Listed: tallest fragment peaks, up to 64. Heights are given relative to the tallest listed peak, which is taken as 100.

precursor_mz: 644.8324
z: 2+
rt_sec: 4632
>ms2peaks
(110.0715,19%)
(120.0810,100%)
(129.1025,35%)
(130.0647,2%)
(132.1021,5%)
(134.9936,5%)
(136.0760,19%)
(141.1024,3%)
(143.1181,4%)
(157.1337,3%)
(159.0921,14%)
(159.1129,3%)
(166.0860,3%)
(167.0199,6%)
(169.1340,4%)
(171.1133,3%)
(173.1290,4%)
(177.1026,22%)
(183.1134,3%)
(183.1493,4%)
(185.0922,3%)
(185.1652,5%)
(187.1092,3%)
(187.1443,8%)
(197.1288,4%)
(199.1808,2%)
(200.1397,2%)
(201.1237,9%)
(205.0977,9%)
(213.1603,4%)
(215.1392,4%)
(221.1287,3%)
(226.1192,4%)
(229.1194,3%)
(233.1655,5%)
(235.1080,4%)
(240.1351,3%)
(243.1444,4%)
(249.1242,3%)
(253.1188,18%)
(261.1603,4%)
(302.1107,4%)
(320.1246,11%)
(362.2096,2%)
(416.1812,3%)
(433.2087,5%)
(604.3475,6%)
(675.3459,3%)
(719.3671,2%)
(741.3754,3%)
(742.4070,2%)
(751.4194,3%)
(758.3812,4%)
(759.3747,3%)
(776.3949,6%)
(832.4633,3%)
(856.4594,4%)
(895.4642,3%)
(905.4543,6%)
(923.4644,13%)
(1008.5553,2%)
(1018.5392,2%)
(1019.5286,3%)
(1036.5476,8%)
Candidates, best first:
1. GFDINKTFIFS (near certain)
PTMs: none; Elemental formula: C62H89N13O17; Error: +0.2 ppm; Cleavages seen: 7 of 10; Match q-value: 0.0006; From protein: Tryptophan--tRNA ligase, cytoplasmic (WARS1, P23381); Residues: 226-236; Species: Homo sapiens; Neutral mass: 1287.650 Da; Order taken from the database: G1-F2, N5-K6, F10-S11
Assigned peaks:
mz,ion
120.0810,immonium F
177.1026,a2
253.1188,y2
923.4644,b8
320.1246,b3
201.1237,int DI-CO
205.0977,b2
1036.5476,b9
905.4543,b8-H2O
776.3949,b7
433.2087,b4
233.1655,int FI-CO
261.1603,int FI
243.1444,int NK
235.1080,y2-H2O
302.1107,b3-H2O
758.3812,b7-H2O
856.4594,y7
1019.5286,b9-NH3
249.1242,int TF
675.3459,b6
221.1287,int TF-CO
229.1194,int DI
895.4642,a8
759.3747,b7-NH3
1008.5553,a9
1018.5392,b9-H2O
362.2096,int TFI

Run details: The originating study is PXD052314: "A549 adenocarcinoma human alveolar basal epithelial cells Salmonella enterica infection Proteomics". Species in the dataset: Escherichia coli and Homo sapiens. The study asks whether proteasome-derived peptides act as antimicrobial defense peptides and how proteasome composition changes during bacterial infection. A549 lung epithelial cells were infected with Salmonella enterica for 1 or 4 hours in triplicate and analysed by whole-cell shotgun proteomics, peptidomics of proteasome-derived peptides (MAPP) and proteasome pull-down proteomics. A549 cells infected with Salmonella enterica; MAPP proteasome-peptide isolation, proteasome pull-down and whole-cell extract; trypsin digestion for shotgun; label-free LC-MS/MS on Orbitrap Exploris 480. Conditions of this sample: strain: A549; material: cells. No enzymatic digestion preceded the measurement of these peptides. Run on Orbitrap Exploris 480, fragmented with HCD.